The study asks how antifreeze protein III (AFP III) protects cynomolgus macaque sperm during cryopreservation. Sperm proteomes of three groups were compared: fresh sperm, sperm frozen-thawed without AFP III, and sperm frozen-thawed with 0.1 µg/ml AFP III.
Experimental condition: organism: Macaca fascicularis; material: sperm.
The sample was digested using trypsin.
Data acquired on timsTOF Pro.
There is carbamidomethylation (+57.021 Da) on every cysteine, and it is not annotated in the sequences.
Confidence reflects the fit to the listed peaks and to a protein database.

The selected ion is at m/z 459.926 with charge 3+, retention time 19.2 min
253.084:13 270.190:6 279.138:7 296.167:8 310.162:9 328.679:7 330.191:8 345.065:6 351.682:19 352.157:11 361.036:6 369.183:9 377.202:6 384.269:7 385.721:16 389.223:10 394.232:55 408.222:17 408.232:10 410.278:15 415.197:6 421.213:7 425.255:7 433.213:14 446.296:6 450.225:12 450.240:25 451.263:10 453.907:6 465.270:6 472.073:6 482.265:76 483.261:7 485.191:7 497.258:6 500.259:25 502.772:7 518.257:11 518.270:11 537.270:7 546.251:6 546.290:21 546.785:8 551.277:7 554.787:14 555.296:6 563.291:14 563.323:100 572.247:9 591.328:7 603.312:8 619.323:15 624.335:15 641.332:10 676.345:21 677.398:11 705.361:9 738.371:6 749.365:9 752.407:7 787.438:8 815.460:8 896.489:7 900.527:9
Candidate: IRPDHT[-18.0106]LLFQR
Estimated probability: 0.90
Other candidates: none close
Modified residues: dehydration on T6; Chemical formula: C63H100N20O15; Calculated monoisotopic mass: 1376.7677 Da; Intensity explained: 44%; Bond coverage: 6 of 10; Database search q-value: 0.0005; Observed mass: 1376.756 Da; Residues whose order the peaks leave open: I1-R2, P3-D4, F9-R11
Fragment matches: 270.190 b2+; 310.162 b5++; 330.191 y5-NH3++; 351.682 b6++; 369.183 internal RPD; 408.222 b7++; 433.213 y3-NH3+; 450.240 y3+; 482.265 b4+; 497.258 y8-H2O++; 546.290 y4-NH3+; 554.787 y9++; 563.323 y4+; 591.328 a5+; 619.323 b5+; 624.335 y10-NH3++; 896.489 y7+